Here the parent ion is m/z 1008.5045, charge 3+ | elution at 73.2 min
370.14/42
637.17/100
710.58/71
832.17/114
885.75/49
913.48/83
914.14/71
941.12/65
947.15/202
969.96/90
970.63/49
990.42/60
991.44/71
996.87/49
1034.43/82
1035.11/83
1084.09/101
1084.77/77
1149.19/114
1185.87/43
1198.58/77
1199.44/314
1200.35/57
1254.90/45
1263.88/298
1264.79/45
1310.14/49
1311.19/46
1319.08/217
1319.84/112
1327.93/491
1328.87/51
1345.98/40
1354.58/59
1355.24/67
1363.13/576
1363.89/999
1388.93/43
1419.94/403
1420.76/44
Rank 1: NALAQETEVELYNEFPDQIKLTNDTK
Est. probability: 0.90
PTMs: none
Calculated monoisotopic mass: 3022.4771 Da
Precursor error: +4.8 ppm
Explained intensity: 58%
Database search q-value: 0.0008
Protein's organism: Magallana gigas
Residues whose order the peaks leave open: N1-A2, T7-E8, N13-F15, P16-D24, T25-K26
Interpreted peaks: b4 (370.14), y11^2 (637.17), y14^2 (832.17), y22^3 (885.75), y15^2 (913.48), y24^3 (947.15), y16^2 (969.96), y17^2 (1034.43), y18^2 (1084.09), b11 (1198.58), y20^2 (1199.44), y21^2 (1263.88), y22-H2O^2 or y22-NH3^2 (1319.08), y22^2 (1327.93), y23^2 (1363.13), b24^2 (1388.93), y24^2 or y12 (1419.94)

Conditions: Sample origin: Magallana gigas. Sample conditions: material: gill mitochondria. enzyme=trypsin. Frag. method: CID. Fragment m/z values are accurate only to about 0.5.